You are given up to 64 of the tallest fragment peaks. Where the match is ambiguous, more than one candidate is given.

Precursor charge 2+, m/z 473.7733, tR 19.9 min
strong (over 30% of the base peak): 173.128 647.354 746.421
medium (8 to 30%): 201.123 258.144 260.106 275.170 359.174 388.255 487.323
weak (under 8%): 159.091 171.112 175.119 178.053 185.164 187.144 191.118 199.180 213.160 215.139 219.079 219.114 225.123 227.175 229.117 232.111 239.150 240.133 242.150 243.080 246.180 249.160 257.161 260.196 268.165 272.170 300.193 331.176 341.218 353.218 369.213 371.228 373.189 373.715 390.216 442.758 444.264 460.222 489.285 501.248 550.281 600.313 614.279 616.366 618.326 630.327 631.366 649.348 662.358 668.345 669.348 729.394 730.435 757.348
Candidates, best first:
#1 SIVC[Carbamidomethyl]VLQK	very high, 99%
Modifications: carbamidomethylation on C4
Chemical formula: C41H75N11O12S
Intensity explained: 81%
Stretches of unproven order: S1-I2, Q7-K8
What each peak is:
| m/z | ion |
|---|---|
| 173.128 | a2 |
| 746.421 | y6 |
| 647.354 | y5 |
| 201.123 | b2 |
| 260.106 | int. VC[Carbamidomethyl] |
| 359.174 | int. VC[Carbamidomethyl]V |
| 388.255 | y3 |
| 487.323 | y4 |
| 258.144 | y2-17 |
| 275.170 | y2 |
| 232.111 | int. VC[Carbamidomethyl]-28 |
| 373.189 | int. IVC[Carbamidomethyl] |
| 257.161 | y2-18 |
| 242.150 | int. LQ |
| 501.248 | int. C[Carbamidomethyl]VLQ |
| 185.164 | int. IV-28 |
| 630.327 | y5-17 |
| 341.218 | int. VLQ |
| 373.715 | y6^2 |
| 729.394 | y6-17 |
| 300.193 | b3 |
| 213.160 | int. IV |
| 371.228 | y3-17 |
| 460.222 | b4 |

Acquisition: In terms of species, the sample is from Nicotiana benthamiana. The digestion used trypsin. Fragmentation: HCD; instrument: Q Exactive.